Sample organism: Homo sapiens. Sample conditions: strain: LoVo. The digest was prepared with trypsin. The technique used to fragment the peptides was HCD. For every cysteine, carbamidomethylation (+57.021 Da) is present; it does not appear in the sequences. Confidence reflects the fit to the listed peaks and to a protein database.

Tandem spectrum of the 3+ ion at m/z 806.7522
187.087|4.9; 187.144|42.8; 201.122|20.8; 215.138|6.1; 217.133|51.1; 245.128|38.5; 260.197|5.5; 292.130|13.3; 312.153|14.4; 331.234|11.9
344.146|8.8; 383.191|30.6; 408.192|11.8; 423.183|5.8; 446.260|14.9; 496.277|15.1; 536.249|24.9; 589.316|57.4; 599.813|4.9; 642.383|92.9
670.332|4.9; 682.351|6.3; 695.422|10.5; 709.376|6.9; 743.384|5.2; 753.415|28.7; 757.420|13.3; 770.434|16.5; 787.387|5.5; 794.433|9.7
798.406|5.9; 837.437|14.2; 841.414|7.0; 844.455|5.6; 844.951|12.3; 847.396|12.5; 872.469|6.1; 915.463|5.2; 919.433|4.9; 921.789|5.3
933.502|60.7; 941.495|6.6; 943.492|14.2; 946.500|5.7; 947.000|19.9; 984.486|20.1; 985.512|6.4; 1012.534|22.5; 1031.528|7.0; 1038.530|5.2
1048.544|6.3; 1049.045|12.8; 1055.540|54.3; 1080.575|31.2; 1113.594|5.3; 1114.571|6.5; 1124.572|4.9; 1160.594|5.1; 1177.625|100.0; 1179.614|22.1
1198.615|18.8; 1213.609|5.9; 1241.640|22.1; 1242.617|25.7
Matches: {"[Carbamyl]-TLWKHQFAWPFYQPVDAIK": "98%"}
PTMs: carbamylation on the N-terminus
Molecular formula: C119H164N28O27
Calculated monoisotopic mass: 2417.2321 Da
Precursor mass error: +1.1 ppm
Explained intensity: 62%
Precursor neutral mass: 2417.235 Da
Assignments: 217.133 [internal PF-CO], 245.128 [internal PF], 260.197 [y2], 292.130 [internal YQ], 312.153 [internal PVD], 331.234 [y3], 383.191 [internal PVDA], 408.192 [internal PFY], 446.260 [y4], 496.277 [internal PVDAI], 536.249 [internal PFYQ], 589.316 [y10²⁺], 642.383 [y6], 682.351 [y11²⁺], 709.376 [b5], 753.415 [y7-NH3], 770.434 [y7], 837.437 [b6], 915.463 [y15-NH3²⁺], 933.502 [y8], 1055.540 [b8], 1080.575 [y9], 1160.594 [y10-NH3], 1177.625 [y10]